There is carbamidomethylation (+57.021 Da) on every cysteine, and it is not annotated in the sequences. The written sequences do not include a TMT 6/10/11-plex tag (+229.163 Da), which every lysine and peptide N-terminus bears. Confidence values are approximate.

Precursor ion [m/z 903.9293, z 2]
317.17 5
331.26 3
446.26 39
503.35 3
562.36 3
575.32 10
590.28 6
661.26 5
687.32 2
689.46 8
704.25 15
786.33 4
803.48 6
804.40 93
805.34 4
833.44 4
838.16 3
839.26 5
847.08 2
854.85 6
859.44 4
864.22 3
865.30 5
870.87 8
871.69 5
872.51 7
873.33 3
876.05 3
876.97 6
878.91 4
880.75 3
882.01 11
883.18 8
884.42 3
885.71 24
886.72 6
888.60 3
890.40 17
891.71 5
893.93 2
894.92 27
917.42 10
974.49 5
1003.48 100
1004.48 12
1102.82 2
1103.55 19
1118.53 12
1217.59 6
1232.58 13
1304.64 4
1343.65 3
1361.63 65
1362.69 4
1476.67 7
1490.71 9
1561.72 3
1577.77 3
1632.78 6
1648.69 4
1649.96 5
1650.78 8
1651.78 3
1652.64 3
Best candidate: TN[Deamidated]GSVDLGEEEEAAR
How sure: 0.95
Elemental formula: C70[13C]4H120N19[15N]O32 | Calculated monoisotopic mass: 1805.8482 Da | Error: -2.3 ppm | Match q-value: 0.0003 | Taxon: Rattus norvegicus | Observed mass: 1805.844 Da
Peak labels:
ion	m/z
y3	317.17
b1	331.26
y4 or b2	446.26
b3	503.35
a4	562.36
y5	575.32
b4	590.28
y6-NH3	687.32
b5	689.46
y6	704.25
b6-H2O	786.33
b6	804.40
b6 isotope	805.34
y7	833.44
y8-H2O	872.51
y8	890.40
prec-H2O²⁺	894.92
b7	917.42
b8	974.49
y9	1003.48
y9 isotope	1004.48
b9	1103.55
y10	1118.53
y11	1217.59
b10	1232.58
y12	1304.64
y13	1361.63
y13 isotope	1362.69
y14	1476.67
b12	1490.71
b13	1561.72
b14	1632.78

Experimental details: The origin of the sample is Rattus norvegicus. Recorded for this sample: strain: Han Wistar (RjHan:WI); time: 12 weeks on diet; diet: CDAA and CSAA animals mixed in one TMT plex. Cleavage enzyme: trypsin. Recorded with CID fragmentation (instrument: Orbitrap Fusion Lumos). Fragments were measured at unit resolution, so match them within 0.5 m/z.